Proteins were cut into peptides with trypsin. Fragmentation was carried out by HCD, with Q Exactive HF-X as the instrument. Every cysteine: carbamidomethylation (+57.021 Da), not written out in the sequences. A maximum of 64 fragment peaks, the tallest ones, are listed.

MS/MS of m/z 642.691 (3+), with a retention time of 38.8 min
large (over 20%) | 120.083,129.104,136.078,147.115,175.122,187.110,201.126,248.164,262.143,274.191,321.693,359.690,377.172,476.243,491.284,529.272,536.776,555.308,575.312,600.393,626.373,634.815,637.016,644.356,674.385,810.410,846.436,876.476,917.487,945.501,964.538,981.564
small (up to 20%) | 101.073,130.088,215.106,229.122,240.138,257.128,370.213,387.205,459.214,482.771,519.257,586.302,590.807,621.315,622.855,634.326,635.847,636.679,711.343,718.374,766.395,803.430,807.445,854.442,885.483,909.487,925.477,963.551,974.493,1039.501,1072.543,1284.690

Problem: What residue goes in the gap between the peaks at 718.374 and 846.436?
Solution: It works out to 128.062, which fits glutamine (Q) (residue mass 128.059).

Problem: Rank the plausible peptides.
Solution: RVGGANYQVPIEVRPDR - 0.99

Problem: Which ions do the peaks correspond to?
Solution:
175.122	y1
637.016	p-NH3 3+
136.078	imm. Y
321.693	y5 2+
876.476	b16 2+
491.284	y8 2+
555.308	b6
846.436	b8
964.538	y8-NH3
945.501	b9
120.083	b2-NH3 2+
981.564	y8
359.690	b7 2+
718.374	b7
885.483	y16 2+
963.551	y8-H2O
101.073	imm. Q
482.771	y8-NH3 2+
1284.690	b12
387.205	y3

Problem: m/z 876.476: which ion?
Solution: m/z 876.476, ion b16 2+, the first 16 residues (RVGGANYQVPIEVRPD), charge 2+.

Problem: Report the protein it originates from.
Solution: Small ribosomal subunit protein uS7 (rpsG, A0A1D2LJ94, Brochothrix thermosphacta), residues 79 to 95.

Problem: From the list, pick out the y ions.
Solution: y1, y3, y5, y8 and y16.

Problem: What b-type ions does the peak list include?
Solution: b6, b7, b8, b9, b12 and b16.